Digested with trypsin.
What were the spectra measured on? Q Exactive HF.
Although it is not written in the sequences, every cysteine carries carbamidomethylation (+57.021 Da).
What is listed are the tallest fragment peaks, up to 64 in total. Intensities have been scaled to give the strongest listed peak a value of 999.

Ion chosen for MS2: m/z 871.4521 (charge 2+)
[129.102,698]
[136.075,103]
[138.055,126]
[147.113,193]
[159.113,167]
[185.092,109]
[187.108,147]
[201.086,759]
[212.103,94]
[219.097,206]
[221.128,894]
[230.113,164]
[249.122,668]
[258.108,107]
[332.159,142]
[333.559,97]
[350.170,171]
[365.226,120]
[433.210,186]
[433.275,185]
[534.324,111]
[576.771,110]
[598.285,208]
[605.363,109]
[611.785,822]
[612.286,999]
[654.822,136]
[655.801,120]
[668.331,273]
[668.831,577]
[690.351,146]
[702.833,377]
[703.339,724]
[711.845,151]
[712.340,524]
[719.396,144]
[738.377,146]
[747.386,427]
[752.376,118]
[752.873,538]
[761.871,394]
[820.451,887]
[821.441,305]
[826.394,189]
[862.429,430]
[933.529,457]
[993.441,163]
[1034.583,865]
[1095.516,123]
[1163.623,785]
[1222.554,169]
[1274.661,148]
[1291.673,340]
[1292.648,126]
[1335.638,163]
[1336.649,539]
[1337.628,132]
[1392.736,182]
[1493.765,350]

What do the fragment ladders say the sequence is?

The precursor's neutral mass is 1740.890 Da, given m/z 871.4521 and charge 2+.

The y series is read from the C-terminus and starts from water plus a proton (19.018):
y1 147.113: +128.095 = K
y? 433.275: +286.162 = a gap, not read here
y? 534.324: +101.049 = T
y? 605.363: +71.039 = A
y? 719.396: +114.033 = N
y? 820.451: +101.055 = T
y? 933.529: +113.078 = L/I
y? 1034.583: +101.054 = T
y? 1163.623: +129.040 = E
y? 1291.673: +128.050 = Q
y? 1392.736: +101.063 = T
y? 1493.765: +101.029 = T
Delta (MH+ - last y): 248.13 = possibly F + T

b series | from N-terminus | start H+ (1.007):
b2 249.122: +248.115 = possibly F + T
b3 350.170: +101.048 = T

Together the steps give [248.115 Da]TTQETLTNAT[286.162 Da]K, with each open stretch written as its mass. Leu and Ile weigh the same, so both are written L.

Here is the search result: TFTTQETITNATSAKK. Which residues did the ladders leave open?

Gap 248.115 -> TF (248.116)
Gap 286.162 -> SAK (286.164)
Its calculated mass is 1740.889 Da, and the precursor gives 1740.890.

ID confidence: confident, 99%
Fragment ions:
y1-18 129.102
y1 147.113
internal-TQ-18 212.103
a2 221.128
internal-TQ 230.113
b2 249.122
internal-QE 258.108
b3-18 332.159
b3 350.170
b4-18 433.210
y4 433.275
y5 534.324
y6 605.363
y7 719.396
y14-18^2 738.377
y14^2 747.386
y8 820.451
prec-18^2 862.429
y9 933.529
y10 1034.583
y11 1163.623
y12-17 1274.661
y12 1291.673
y13 1392.736
y14 1493.765